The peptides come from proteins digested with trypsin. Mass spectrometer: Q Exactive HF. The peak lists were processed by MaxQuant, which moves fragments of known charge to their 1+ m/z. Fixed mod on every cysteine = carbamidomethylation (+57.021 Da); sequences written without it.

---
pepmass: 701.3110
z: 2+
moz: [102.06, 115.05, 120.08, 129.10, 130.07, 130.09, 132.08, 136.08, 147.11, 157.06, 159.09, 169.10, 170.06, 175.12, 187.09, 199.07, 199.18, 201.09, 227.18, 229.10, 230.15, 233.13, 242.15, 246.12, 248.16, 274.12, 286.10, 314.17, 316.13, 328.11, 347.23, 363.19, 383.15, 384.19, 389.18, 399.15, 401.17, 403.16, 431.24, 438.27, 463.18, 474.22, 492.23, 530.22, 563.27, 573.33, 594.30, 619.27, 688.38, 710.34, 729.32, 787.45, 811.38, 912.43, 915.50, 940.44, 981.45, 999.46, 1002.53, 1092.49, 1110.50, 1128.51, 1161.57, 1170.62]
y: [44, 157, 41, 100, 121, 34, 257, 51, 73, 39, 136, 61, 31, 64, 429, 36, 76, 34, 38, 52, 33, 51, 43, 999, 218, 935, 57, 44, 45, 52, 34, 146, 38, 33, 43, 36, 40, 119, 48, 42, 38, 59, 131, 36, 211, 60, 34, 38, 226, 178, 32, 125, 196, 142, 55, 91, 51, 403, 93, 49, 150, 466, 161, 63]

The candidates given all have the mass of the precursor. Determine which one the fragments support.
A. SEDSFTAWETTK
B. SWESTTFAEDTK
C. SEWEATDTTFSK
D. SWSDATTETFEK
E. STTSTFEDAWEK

Option B: SWESTTFAEDTK. Ion matches (b and y): 2 for A, 12 for B, 3 for C, 3 for D and 1 for E.

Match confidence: 99%
Marked peaks:
a2: 246.12
b2: 274.12
y10: 1128.51
y9: 999.46
y2: 248.16
y5: 563.27
y7: 811.38
y6: 710.34
y10-H2O: 1110.50
y3: 363.19
y8: 912.43
immonium W: 159.09
y4: 492.23
b3: 403.16
y1-H2O: 129.10
y1: 147.11
y4-H2O: 474.22
y9-H2O: 981.45
int WE: 316.13
immonium E: 102.06
immonium F: 120.08
int FAED: 463.18
int AE: 201.09
y1-NH3: 130.09
y2-H2O: 230.15